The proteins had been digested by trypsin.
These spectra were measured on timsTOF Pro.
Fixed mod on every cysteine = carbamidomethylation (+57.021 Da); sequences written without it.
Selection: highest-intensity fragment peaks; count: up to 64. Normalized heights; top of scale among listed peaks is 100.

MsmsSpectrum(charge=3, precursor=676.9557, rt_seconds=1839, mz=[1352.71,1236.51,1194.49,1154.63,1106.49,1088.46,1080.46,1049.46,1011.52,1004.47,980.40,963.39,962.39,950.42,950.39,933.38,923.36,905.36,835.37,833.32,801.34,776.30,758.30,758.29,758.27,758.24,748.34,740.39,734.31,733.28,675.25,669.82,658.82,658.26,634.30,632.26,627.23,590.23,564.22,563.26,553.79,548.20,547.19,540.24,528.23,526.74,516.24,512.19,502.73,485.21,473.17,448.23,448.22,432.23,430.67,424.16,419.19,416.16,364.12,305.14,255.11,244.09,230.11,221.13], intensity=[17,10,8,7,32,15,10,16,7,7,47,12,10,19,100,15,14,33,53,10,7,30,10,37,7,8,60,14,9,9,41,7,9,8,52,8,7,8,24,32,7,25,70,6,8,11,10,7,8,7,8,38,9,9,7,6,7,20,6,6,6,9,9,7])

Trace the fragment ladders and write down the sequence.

The precursor ion (m/z 676.9557, charge 3+) has a neutral mass of 2027.845 Da.

With water plus a proton (19.018) as the starting point, the y ladder from the C-terminus reads:
y? 448.23: +429.21 = residues not identified by this step
y? 563.26: +115.03 = D
y? 634.30: +71.04 = A
y? 748.34: +114.04 = N
y? 835.37: +87.03 = S
y? 950.39: +115.02 = D
y? 1049.46: +99.07 = V
y? 1106.49: +57.03 = G
What is left from the last y ion to MH+: 922.36 = residues not identified by this step

Take a proton (1.007) as the start and read the b series from the N-terminus:
b? 416.16: +415.15 = residues not identified by this step
b? 547.19: +131.03 = M
b? 675.25: +128.06 = Q
b? 776.30: +101.05 = T
b? 923.36: +147.06 = F
b? 980.40: +57.04 = G
b? 1194.49: +214.09 = a mass that would fit D + V

Putting the steps together: <gap 415.15>MQTFGVDSNAD<gap 429.21>. This is not a full sequence.

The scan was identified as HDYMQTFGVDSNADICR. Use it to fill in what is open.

415.15 Da is HDY, whose residues add up to 415.149.
429.21 Da is IC[+57.0215]R, whose residues add up to 429.216.
Its calculated mass is 2027.847 Da, and the precursor gives 2027.845.

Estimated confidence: high, 99%
Identified fragments:
448.23,y_3
563.26,y_4
634.30,y_5
748.34,y_6
835.37,y_7
950.39,y_8
1049.46,y_9
1106.49,y_10
416.16,b_3
547.19,b_4
675.25,b_5
776.30,b_6
923.36,b_7
980.40,b_8
540.24,b_9²⁺
1194.49,b_10
933.38,y_8-NH3
1088.46,y_10-H2O
1236.51,y_11-NH3
758.30,b_6-H2O
905.36,b_7-H2O
962.39,b_8-H2O
632.26,b_11-H2O²⁺
963.39,b_8-H2O 13C